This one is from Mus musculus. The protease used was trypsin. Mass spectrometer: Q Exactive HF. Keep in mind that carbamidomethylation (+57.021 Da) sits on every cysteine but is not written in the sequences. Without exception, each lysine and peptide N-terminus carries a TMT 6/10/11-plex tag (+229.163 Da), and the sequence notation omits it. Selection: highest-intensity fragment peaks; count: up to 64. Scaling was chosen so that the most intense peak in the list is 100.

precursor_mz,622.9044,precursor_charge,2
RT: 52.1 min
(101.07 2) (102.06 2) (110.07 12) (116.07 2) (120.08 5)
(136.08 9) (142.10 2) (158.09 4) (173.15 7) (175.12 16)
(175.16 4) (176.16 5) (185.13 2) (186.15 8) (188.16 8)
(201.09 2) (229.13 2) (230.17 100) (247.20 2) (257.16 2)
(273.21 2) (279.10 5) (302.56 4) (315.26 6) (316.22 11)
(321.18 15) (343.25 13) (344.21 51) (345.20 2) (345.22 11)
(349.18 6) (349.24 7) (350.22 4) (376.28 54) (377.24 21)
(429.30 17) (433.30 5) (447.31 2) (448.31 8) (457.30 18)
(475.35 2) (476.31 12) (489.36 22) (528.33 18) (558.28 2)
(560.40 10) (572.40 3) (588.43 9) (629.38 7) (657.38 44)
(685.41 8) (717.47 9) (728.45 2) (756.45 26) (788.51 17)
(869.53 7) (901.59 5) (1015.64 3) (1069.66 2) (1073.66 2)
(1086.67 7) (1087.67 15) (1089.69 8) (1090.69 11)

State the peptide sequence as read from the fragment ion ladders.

The precursor at m/z 622.9044, charge 2+, has a neutral mass of 1243.794 Da.

y series from the C-terminal end, starting value H2O + H+ (19.018):
y1 376.28: +357.26 = K(+229.16)
y2 489.36: +113.08 = L/I
y3 588.43: +99.07 = V
y4 717.47: +129.04 = E
y5 788.51: +71.04 = A
y6 901.59: +113.08 = L/I
From the final y ion to the whole peptide (MH+): 343.21 = N with the terminal +229.16

b series from the N-terminal end, starting value H+ (1.007):
b1 344.21: +343.20 = N with the terminal +229.16
b2 457.30: +113.09 = L/I
b3 528.33: +71.03 = A
b4 657.38: +129.05 = E
b5 756.45: +99.07 = V
b6 869.53: +113.08 = L/I
Final b -> MH+ less water: 357.26 = K(+229.16)

The peptide assignment is NIAEVIK, for which the calculated mass is 1243.791 Da. Caveat: nothing in these steps tells L from I.

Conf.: firm
Peak identities: y1 = 376.28, y2 = 489.36, y3 = 588.43, y4 = 717.47, y5 = 788.51, y6 = 901.59, b1 = 344.21, b2 = 457.30, b3 = 528.33, b4 = 657.38, b5 = 756.45, b6 = 869.53, a1 = 316.22, a2 = 429.30, a4 = 629.38, a5 = 728.45, internal IA = 185.13, internal AE = 201.09, E immonium = 102.06, intact tag = 230.17